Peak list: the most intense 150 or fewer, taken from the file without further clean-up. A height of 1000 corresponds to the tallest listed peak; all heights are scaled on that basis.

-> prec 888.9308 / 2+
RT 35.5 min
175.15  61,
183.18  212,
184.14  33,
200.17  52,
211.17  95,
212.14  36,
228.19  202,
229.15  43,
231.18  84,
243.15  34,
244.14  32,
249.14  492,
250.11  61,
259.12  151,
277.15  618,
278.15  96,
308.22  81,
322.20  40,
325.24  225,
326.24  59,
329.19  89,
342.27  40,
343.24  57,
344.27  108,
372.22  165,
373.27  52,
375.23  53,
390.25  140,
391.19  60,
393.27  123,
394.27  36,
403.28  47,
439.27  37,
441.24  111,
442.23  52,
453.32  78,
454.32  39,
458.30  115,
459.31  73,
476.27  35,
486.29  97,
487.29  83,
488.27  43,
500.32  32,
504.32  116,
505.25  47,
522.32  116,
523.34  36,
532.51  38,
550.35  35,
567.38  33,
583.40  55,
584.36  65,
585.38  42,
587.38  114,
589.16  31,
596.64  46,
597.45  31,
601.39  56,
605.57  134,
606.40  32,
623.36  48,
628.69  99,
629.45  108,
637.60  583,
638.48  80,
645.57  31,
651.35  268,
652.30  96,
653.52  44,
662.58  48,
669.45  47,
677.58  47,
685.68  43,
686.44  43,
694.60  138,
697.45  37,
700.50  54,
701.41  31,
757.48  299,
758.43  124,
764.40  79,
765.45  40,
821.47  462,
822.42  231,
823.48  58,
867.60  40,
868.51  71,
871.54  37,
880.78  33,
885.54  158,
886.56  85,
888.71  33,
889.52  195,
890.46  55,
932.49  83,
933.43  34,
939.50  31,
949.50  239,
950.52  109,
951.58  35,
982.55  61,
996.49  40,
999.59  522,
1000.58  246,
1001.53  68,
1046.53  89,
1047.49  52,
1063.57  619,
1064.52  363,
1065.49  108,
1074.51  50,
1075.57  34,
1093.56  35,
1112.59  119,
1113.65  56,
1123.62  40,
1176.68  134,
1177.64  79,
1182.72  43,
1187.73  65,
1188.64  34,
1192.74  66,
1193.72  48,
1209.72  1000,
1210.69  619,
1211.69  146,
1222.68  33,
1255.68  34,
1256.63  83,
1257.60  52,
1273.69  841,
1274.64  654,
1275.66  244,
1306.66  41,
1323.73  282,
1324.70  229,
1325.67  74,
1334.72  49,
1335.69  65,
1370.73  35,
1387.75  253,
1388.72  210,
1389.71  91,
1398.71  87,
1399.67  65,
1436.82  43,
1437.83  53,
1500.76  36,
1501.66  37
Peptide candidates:
1. EFINPINQGIEEAM[+15.9949]R 99%
Cleavages seen: 13 of 14
Matched peaks:
175.15 y1
322.20 y2
393.27 y3
522.32 y4
651.35 y5
764.40 y6
821.47 y7
949.50 y8
1063.57 y9
1176.68 y10
1273.69 y11
637.60 y11++
1387.75 y12
694.60 y12++
1500.76 y13
277.15 b2
390.25 b3
504.32 b4
601.39 b5
375.23 y3-H2O
932.49 y8-NH3
1046.53 y9-NH3
1256.63 y11-NH3
1370.73 y12-NH3
259.12 b2-H2O
372.22 b3-H2O
486.29 b4-H2O
583.40 b5-H2O
584.36 b5-NH3
697.45 b6-NH3
939.50 b8-NH3
996.49 b9-NH3
1437.83 b13-H2O
249.14 a2
476.27 a4
686.44 a6
394.27 y3 M+1
523.34 y4 M+1
652.30 y5 M+1
765.45 y6 M+1
822.42 y7 M+1
933.43 y8-NH3 M+1
950.52 y8 M+1
1047.49 y9-NH3 M+1
1064.52 y9 M+1
1177.64 y10 M+1
1257.60 y11-NH3 M+1
1274.64 y11 M+1
1388.72 y12 M+1
1501.66 y13 M+1

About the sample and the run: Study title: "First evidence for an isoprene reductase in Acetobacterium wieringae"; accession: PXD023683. Sample conditions: organism: enrichment culture (Acetobacterium wieringae and Comamonas sp.); material: cells; medium: H2/bicarbonate minimal medium; treatment: no isoprene; time: 10 days. The peptides come from proteins digested with trypsin. The mass spectrometer used was Orbitrap Fusion Lumos, with HCD as the fragmentation method. Expect fragment mass errors of up to 0.5 m/z.